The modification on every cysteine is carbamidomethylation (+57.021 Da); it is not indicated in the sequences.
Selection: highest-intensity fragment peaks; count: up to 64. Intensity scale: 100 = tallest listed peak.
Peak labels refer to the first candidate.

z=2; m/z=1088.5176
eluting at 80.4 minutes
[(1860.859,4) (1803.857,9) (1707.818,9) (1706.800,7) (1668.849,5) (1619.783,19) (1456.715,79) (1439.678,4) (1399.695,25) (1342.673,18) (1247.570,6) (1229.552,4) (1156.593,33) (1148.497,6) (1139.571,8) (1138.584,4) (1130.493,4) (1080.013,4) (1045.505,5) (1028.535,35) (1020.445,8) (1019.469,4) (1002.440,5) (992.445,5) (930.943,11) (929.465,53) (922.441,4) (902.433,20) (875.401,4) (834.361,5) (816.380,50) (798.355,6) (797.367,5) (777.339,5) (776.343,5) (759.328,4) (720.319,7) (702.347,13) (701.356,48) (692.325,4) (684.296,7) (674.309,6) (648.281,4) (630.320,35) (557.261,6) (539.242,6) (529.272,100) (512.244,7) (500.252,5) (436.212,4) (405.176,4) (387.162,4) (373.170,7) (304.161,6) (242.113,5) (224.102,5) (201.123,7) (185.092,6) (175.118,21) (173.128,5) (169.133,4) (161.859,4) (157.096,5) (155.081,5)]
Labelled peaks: 175.118 y1 +R | 304.161 y2 +E | 529.272 y4 +PQ | 630.320 y5 +T | 701.356 y6 +A | 816.380 y7 +D | 929.465 y8 +L | 1028.535 y9 +V | 1156.593 y10 +Q | 1342.673 y11 +W | 1399.695 y12 +G | 1456.715 y13 +G | 1619.783 y14 +Y | 1706.800 y15 +S | 1803.857 y16 +P | 902.433 y16²⁺ | 930.943 y17²⁺ +G | 373.170 b4 | 557.261 b6 +PS | 720.319 b7 +Y | 777.339 b8 +G | 834.361 b9 +G | 1020.445 b10 +W | 1148.497 b11 +Q | 1247.570 b12 +V | 512.244 y4-NH3 | 1138.584 y10-H2O | 1139.571 y10-NH3 | 1439.678 y13-NH3 | 539.242 b6-H2O | 759.328 b8-H2O | 1130.493 b11-H2O | 1229.552 b12-H2O | 692.325 a7 | 992.445 a10 | 1080.013 parent-NH3²⁺ | 155.081 int. GP | 157.096 int. PS-CO | 185.092 int. PS | 224.102 int. GPS-H2O | 242.113 int. GPS | 405.176 int. GPSY | 1707.818 y15 M+1
Candidates: {"SDLGPSYGGWQVLDATPQER": 0.99}
PTMs: none | Chemical formula: C95H142N26O33 | Calculated mass: 2175.0233 Da | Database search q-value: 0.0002 | Protein match: Protein-glutamine gamma-glutamyltransferase E (TGM3, Q08188) | Protein positions: 341-360 | Protein's organism: Homo sapiens | Neutral mass: 2175.021 Da | Residues the ladder does not order: S1-L3, P17-Q18

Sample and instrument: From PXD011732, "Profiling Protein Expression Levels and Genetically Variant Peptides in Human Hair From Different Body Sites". The material is from Homo sapiens. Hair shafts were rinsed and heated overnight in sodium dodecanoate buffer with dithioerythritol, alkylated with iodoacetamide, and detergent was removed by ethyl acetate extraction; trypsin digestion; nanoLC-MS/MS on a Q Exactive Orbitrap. Proteins were subjected to digestion with trypsin. The measurements used Q Exactive as the mass spectrometer and HCD for fragmentation.